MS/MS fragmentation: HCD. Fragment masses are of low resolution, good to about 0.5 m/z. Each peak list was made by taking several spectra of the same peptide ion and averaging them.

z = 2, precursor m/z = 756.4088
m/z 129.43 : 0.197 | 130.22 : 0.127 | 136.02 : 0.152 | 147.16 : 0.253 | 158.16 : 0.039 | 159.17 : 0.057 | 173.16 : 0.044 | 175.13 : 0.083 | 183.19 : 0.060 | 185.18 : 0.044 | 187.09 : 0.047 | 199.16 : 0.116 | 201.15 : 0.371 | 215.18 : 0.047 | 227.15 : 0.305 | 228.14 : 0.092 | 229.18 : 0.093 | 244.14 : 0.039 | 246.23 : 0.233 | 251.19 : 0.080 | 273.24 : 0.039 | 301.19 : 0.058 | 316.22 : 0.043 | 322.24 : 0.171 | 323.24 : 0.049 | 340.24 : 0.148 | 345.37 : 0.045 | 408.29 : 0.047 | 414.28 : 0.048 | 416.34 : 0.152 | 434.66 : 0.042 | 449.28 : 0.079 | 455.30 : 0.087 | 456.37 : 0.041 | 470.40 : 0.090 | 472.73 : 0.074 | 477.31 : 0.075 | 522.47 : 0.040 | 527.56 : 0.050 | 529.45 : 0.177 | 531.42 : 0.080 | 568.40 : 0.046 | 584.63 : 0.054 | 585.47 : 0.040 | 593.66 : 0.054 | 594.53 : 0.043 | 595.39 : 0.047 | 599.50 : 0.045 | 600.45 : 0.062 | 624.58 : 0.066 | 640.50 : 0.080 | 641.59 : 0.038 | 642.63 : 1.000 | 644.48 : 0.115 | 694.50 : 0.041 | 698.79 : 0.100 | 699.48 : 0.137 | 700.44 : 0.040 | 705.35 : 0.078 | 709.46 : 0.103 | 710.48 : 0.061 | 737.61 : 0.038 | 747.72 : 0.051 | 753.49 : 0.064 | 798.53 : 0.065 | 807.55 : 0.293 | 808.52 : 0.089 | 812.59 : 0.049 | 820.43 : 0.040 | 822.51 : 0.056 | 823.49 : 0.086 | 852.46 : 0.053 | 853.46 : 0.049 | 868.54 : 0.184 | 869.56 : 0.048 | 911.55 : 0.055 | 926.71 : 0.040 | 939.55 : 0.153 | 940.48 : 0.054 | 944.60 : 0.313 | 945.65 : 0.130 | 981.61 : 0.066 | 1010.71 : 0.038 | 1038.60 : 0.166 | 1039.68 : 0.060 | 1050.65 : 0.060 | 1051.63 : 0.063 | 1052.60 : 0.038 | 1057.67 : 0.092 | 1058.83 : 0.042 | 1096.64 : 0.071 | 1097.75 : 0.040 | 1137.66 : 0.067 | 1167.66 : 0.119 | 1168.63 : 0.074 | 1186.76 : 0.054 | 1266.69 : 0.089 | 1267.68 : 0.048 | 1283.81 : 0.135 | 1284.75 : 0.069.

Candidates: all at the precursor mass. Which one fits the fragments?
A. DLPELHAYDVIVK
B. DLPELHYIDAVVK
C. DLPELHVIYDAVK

Candidate B. b and y ions with a match: 20 for A, 28 for B and 18 for C.

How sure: 99%
Explained peaks:
136.02 imm. Y
147.16 y(1)
201.15 a(2)
229.18 b(2)
246.23 y(2)
345.37 y(3)
416.34 y(4)
455.30 b(4)
529.45 y(9)++
531.42 y(5)
568.40 b(5)
642.63 y(11)++
644.48 y(6)
705.35 b(6)
807.55 y(7)
808.52 y(7) iso1
868.54 b(7)
869.56 b(7) iso1
944.60 y(8)
945.65 y(8) iso1
981.61 b(8)
1057.67 y(9)
1058.83 y(9) iso1
1096.64 b(9)
1097.75 b(9) iso1
1167.66 b(10)
1186.76 y(10)
1266.69 b(11)
1267.68 b(11) iso1
1283.81 y(11)
1284.75 y(11) iso1